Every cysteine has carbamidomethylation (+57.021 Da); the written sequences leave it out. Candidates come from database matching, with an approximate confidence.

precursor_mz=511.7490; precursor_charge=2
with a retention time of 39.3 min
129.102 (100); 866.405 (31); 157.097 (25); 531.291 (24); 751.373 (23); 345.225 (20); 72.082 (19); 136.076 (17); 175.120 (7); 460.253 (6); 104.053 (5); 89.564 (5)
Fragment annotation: 72.082 immonium V, 129.102 a_2, 136.076 immonium Y, 157.097 b_2, 175.120 y_1, 345.225 y_3, 460.253 y_4, 531.291 y_5, 751.373 y_7, 866.405 y_8
Plausible peptides: {"GVDGYADAVR": "99%"}
Molecular formula: C43H67N13O16
Precursor mass error: +0.6 ppm
Intensity explained: 97%
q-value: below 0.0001
Neutral mass: 1021.483 Da
Residues whose order the peaks leave open: G1-V2, G4-Y5, A8-V9

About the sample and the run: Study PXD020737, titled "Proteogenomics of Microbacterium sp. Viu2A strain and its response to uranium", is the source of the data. Organism of origin: Microbacterium sp. Conditions of this sample: strain: Viu2A. The peptides come from proteins digested with trypsin. Note that the instrument was Q Exactive HF.